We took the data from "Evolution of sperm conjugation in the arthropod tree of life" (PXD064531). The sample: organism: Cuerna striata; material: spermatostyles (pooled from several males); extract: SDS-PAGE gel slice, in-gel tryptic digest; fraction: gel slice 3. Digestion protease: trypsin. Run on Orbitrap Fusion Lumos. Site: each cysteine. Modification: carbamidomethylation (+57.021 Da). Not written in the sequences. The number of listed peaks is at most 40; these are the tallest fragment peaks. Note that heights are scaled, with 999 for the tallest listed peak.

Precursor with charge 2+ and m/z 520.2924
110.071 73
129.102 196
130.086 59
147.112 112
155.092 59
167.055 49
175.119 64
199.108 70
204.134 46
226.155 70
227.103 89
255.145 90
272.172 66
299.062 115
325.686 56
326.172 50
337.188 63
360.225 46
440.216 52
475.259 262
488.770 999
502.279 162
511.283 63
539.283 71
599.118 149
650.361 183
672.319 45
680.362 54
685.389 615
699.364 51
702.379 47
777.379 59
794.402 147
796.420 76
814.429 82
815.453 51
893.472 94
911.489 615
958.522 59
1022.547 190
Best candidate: KPEPVENVK - 99%
Mods: none
Elemental formula: C46H78N12O15
Calculated monoisotopic mass: 1038.5710 Da
Intensity explained: 46%
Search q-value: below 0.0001
Measured neutral mass: 1038.570 Da
Order not fixed by the main ion series: P4-E6
Peak identities:
911.49: y8
685.39: y6
129.10: y1-H2O
794.40: b7
147.11: y1
893.47: b8
814.43: y7
796.42: y7-H2O
539.28: int(PVENV)
226.16: b2
337.19: b3-H2O
511.28: parent-H2O++
130.09: y1-NH3
777.38: b7-NH3
680.36: b6
440.22: int(PVEN)
326.17: int(EPV)
360.23: y3